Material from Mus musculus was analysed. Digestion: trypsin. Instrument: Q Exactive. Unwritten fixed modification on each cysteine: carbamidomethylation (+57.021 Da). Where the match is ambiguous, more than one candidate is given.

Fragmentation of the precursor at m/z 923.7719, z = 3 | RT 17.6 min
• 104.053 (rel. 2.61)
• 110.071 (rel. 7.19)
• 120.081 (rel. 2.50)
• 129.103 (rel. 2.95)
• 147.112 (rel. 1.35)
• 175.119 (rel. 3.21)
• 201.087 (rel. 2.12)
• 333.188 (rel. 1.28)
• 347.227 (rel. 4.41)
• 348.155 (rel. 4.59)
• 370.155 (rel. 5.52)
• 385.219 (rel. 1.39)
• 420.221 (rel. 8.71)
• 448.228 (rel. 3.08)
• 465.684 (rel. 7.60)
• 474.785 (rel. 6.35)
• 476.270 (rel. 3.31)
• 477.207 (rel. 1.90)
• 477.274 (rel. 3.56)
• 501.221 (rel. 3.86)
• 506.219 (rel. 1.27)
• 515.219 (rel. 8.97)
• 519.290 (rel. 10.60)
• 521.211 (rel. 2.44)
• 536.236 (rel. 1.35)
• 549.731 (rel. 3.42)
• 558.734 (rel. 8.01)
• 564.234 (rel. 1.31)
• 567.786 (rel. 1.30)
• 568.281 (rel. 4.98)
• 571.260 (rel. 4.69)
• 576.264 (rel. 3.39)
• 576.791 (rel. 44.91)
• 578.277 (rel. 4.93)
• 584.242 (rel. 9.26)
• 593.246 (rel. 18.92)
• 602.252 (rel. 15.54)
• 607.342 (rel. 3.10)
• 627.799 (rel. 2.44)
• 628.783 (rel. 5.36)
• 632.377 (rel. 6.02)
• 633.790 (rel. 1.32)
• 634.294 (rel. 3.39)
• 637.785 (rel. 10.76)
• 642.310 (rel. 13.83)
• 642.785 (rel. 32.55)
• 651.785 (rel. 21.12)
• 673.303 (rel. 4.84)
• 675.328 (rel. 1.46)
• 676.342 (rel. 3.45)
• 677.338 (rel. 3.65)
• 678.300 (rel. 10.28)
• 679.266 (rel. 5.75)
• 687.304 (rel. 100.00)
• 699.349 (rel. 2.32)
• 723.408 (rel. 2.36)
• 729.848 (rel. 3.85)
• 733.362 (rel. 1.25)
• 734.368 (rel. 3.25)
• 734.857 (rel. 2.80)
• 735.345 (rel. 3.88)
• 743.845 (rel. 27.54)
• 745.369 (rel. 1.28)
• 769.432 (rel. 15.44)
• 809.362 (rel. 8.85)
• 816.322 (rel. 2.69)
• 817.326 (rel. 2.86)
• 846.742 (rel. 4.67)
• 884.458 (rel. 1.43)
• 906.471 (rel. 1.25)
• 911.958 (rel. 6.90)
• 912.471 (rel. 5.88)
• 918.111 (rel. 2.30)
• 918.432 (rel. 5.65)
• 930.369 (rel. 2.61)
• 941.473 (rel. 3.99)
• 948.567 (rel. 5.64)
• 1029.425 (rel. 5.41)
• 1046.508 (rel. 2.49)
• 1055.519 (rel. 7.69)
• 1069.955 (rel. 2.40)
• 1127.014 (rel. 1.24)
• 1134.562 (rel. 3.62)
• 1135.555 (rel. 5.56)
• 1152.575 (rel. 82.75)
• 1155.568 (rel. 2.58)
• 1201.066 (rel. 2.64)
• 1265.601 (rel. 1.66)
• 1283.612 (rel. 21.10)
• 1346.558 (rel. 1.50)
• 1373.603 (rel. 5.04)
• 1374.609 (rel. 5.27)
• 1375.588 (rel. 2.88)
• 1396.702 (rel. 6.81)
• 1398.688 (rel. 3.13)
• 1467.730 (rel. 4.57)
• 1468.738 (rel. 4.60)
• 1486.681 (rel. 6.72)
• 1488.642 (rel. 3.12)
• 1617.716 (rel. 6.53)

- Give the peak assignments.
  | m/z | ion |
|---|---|
| 175.119 | y1+ |
| 333.188 | y3+ |
| 420.221 | y4+ |
| 519.290 | y5+ |
| 632.377 | y6+ |
| 769.432 | y7+ |
| 385.219 | y7++ |
| 884.458 | y8+ |
| 941.473 | y9+ |
| 1055.519 | y10+ |
| 1152.575 | y11+ |
| 576.791 | y11++ |
| 1283.612 | y12+ |
| 642.310 | y12++ |
| 1396.702 | y13+ |
| 1467.730 | y14+ |
| 734.368 | y14++ |
| 370.155 | b3+ |
| 564.234 | b5+ |
| 679.266 | b6+ |
| 816.322 | b7+ |
| 930.369 | b8+ |
| 465.684 | b8++ |
| 1029.425 | b9+ |
| 515.219 | b9++ |
| 558.734 | b10++ |
| 602.252 | b11++ |
| 651.785 | b12++ |
| 1373.603 | b13+ |
| 687.304 | b13++ |
| 1486.681 | b14+ |
| 743.845 | b14++ |
| 1617.716 | b15+ |
| 809.362 | b15++ |
| 1134.562 | y11-H2O+ |
| 1135.555 | y11-NH3+ |
| 567.786 | y11-H2O++ |
| 568.281 | y11-NH3++ |
| 1265.601 | y12-H2O+ |
| 911.958 | y18-NH3++ |
| 506.219 | b9-H2O++ |
| 549.731 | b10-H2O++ |
| 593.246 | b11-H2O++ |
| 642.785 | b12-H2O++ |
| 678.300 | b13-H2O++ |
| 536.236 | a5+ |
| 521.211 | int. PNGDH |
| 634.294 | int. PNGDHI |
| 104.053 | imm M |
| 110.071 | imm H |
| 1374.609 | b13+ isotope |
| 1468.738 | y14+ isotope |

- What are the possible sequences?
  TMHGHDHNVSSVAIMPNGDHIVSASR
Match confidence: firm, 99%